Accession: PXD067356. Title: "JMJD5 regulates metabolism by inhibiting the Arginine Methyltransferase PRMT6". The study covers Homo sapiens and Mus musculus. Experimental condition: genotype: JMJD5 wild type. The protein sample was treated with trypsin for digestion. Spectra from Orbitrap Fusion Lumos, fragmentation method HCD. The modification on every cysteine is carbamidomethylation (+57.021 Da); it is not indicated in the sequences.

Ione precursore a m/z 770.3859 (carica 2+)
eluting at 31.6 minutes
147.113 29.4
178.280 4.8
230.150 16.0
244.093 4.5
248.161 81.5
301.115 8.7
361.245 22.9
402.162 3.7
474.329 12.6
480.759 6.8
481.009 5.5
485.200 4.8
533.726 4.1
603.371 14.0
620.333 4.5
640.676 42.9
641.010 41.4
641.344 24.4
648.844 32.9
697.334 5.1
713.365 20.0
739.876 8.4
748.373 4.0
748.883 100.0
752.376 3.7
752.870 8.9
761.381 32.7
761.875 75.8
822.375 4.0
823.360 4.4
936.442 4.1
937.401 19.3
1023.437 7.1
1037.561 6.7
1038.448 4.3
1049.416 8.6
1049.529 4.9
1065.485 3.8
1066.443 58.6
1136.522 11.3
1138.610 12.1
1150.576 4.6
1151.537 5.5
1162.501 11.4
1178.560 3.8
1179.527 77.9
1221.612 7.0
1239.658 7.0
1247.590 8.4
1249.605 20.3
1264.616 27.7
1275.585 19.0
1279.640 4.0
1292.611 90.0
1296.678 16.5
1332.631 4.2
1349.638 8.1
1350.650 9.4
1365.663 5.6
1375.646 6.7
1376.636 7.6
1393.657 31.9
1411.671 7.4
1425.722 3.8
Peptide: [Carbamyl]-AEGTTYRDELLTK [high]
Formula: C65H106N18O25
Calculated mass: 1538.7577 Da
Mass error: -0.3 ppm
Explained intensity: 69%
Bond coverage: 11 of 12
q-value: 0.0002
Observed mass: 1538.757 Da
Residues the ladder does not order: Y6-R7
Labelled peaks:
  147.113 y1
  230.150 y2-18
  244.093 b2
  248.161 y2
  301.115 b3
  361.245 y3
  402.162 b4
  474.329 y4
  485.200 b5-18
  533.726 b9^2
  603.371 y5
  620.333 y10^2
  648.844 y11^2
  697.334 b12^2
  713.365 y12^2
  761.381 parent-18^2
  761.875 parent-17^2
  822.375 b7
  937.401 b8
  1037.561 y8
  1038.448 a9
  1049.416 b9-17
  1066.443 b9
  1138.610 y9
  1151.537 a10
  1162.501 b10-17
  1179.527 b10
  1239.658 y10
  1264.616 a11
  1275.585 b11-17
  1292.611 b11
  1296.678 y11
  1365.663 a12
  1375.646 b12-18
  1376.636 b12-17
  1393.657 b12
  1425.722 y12